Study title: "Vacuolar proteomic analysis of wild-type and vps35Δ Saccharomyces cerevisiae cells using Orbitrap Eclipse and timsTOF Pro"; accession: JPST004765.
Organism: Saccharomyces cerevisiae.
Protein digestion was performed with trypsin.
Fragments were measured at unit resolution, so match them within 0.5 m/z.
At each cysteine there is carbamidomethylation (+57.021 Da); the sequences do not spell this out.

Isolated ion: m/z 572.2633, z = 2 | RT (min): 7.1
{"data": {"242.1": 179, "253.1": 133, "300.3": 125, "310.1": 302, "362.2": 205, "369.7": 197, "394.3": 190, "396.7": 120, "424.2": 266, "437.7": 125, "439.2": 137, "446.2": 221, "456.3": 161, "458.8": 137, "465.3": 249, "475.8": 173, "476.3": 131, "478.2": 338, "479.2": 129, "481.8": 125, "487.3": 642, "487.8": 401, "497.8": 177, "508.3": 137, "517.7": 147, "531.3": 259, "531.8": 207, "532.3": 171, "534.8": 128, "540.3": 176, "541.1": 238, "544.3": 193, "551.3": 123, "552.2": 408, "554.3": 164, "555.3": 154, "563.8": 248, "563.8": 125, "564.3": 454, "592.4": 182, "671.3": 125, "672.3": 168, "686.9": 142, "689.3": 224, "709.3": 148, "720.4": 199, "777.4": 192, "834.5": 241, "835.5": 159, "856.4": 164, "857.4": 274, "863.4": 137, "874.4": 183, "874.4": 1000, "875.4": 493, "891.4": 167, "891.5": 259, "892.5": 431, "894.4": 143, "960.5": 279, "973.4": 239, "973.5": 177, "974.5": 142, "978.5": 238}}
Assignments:
242.1 → a3
253.1 → y2
310.1 → y3
424.2 → y5
487.3 → y10²⁺
552.2 → y6
592.4 → b6
671.3 → y7-H2O
672.3 → y7-NH3
689.3 → y7
720.4 → b7
777.4 → b8
834.5 → b9
835.5 → b9 M+1
856.4 → y9-H2O
857.4 → y9-NH3
874.4 → y9
875.4 → y9 M+1
891.5 → b10
960.5 → b11-H2O
973.4 → y10
978.5 → b11
Plausible peptides:
1. GLVGQHQGGGSM(+15.99), 0.99
Cleavages seen: 9 of 11
Protein match: Restriction of telomere capping protein 5 (RTC5, Q12108)
Position in protein: 556-567
Protein's organism: Saccharomyces cerevisiae
Specificity: one end was not made by the enzyme
Order taken from the database: G1-L2, G4-Q5